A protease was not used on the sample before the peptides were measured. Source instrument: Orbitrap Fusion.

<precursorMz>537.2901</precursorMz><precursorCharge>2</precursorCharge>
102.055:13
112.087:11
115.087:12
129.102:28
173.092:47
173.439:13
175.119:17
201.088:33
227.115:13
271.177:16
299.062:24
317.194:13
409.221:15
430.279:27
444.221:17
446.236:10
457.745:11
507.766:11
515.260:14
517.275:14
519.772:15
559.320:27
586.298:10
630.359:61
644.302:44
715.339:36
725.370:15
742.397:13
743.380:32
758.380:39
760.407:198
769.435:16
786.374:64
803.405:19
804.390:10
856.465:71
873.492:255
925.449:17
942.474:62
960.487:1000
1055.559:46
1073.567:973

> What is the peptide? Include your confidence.
AESRAEAARI
Certainty: 99%
Close rivals: none in contention

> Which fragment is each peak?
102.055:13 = immonium E
112.087:11 = immonium R-NH3
115.087:12 = unassigned
129.102:28 = unassigned
173.092:47 = a2
173.439:13 = unassigned
175.119:17 = unassigned
201.088:33 = b2
227.115:13 = unassigned
271.177:16 = y2-NH3
299.062:24 = unassigned
317.194:13 = unassigned
409.221:15 = unassigned
430.279:27 = y4
444.221:17 = b4
446.236:10 = unassigned
457.745:11 = unassigned
507.766:11 = unassigned
515.260:14 = b5
517.275:14 = unassigned
519.772:15 = unassigned
559.320:27 = y5
586.298:10 = unassigned
630.359:61 = y6
644.302:44 = b6
715.339:36 = b7
725.370:15 = unassigned
742.397:13 = unassigned
743.380:32 = unassigned
758.380:39 = a8
760.407:198 = unassigned
769.435:16 = y7-NH3
786.374:64 = b8
803.405:19 = unassigned
804.390:10 = unassigned
856.465:71 = y8-NH3
873.492:255 = y8
925.449:17 = b9-NH3
942.474:62 = b9
960.487:1000 = unassigned
1055.559:46 = unassigned
1073.567:973 = p

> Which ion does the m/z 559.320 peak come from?
The peak at m/z 559.320 is assigned to y5, which represents the last 5 residues (EAARI), charge 1+.